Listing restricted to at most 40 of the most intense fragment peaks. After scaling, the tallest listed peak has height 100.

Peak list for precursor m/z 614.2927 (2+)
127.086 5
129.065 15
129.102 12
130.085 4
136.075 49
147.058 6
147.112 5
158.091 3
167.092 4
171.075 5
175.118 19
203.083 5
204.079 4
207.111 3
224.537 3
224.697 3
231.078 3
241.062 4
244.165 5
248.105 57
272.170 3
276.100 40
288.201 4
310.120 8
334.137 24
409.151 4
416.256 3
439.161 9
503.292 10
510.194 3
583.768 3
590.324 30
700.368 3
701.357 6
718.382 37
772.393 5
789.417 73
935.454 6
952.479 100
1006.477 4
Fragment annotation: y1 175.118; y2 288.201; y3 416.256; y4 503.292; y5 590.324; y6 718.382; y7 789.417; y8 952.479; b2 276.100; b3 439.161; b4 510.194; y1-NH3 158.091; y6-H2O 700.368; y6-NH3 701.357; y7-NH3 772.393; y8-NH3 935.454; a2 248.105; internal C[Propionamide]YA 409.151; imm. Y 136.075
Peptide call: TC[Propionamide]YAQSSQIR
Probability: 0.75
Runners-up: other 0.25
Observed mass: 1226.571 Da

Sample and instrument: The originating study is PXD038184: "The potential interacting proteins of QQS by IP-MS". Derived from Arabidopsis thaliana. The study looks for proteins that interact with QQS during Arabidopsis pollen development. Anther proteins from wild type and from plants overexpressing tagged QQS (35S:QQS-Flag or 35S:QQS-GFP) at flower stages 12-15 were immunoprecipitated with anti-Flag or GFP-Trap beads and analysed by mass spectrometry. Sample details: material: anthers; time: flower stage 12-15; extract: immunoprecipitate. enzyme=trypsin. Spectra were acquired by HCD fragmentation; the instrument was LTQ.